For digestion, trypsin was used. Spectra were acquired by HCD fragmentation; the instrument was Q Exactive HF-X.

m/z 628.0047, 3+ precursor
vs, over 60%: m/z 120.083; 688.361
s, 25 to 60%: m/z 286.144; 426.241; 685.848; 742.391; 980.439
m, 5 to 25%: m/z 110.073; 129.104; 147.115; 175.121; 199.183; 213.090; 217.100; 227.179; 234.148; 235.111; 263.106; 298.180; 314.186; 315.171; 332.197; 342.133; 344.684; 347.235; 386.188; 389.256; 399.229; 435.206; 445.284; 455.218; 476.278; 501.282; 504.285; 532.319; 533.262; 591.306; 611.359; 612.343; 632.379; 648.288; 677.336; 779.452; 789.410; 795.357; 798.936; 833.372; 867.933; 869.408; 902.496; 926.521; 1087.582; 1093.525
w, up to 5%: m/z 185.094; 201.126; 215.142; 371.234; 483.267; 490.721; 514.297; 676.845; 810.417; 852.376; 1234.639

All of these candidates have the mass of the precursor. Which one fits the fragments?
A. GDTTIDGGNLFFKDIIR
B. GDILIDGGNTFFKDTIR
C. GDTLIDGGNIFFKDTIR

Pick B, GDILIDGGNTFFKDTIR. How many b and y ions does each candidate match? 1 for A, 11 for B and 6 for C.

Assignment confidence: high, 99%
Peaks accounted for: 175.121 [y1] | 389.256 [y3] | 504.285 [y4] | 632.379 [y5] | 779.452 [y6] | 926.521 [y7] | 685.848 [y12++] | 742.391 [y13++] | 798.936 [y14++] | 286.144 [b3] | 399.229 [b4] | 591.306 [y10-NH3++] | 676.845 [y12-H2O++] | 677.336 [y12-NH3++] | 371.234 [a4] | 120.083 [imm. F]